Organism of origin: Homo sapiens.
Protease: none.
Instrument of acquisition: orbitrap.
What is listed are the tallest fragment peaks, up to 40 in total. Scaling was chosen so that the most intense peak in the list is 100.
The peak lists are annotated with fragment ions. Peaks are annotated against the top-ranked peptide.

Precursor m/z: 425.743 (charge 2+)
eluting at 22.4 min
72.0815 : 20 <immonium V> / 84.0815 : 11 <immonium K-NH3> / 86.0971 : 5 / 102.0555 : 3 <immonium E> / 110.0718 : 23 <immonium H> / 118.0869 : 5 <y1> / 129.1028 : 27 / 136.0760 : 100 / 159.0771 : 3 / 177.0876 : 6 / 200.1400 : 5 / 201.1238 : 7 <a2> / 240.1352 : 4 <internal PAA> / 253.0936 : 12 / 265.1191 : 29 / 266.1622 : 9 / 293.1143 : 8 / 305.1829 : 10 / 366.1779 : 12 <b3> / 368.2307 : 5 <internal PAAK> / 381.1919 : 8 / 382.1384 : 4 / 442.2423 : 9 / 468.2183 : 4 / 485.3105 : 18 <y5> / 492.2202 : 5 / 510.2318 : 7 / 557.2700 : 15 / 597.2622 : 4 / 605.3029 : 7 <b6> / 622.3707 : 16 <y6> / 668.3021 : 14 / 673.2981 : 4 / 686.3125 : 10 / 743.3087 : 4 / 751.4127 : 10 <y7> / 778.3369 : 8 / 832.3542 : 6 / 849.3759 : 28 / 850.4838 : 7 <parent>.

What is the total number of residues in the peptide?
8 amino acid residues.

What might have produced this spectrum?
1) VEHPAAKV (firm, 99%)

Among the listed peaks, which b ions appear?
b3 and b6.

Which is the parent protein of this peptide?
T-complex protein 1 subunit alpha (TCP1, P17987), residues 67 to 74.

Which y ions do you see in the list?
y1, y5, y6 and y7.

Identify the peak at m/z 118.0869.
m/z 118.0869 corresponds to y1, i.e. the last residue (V), charge 1+.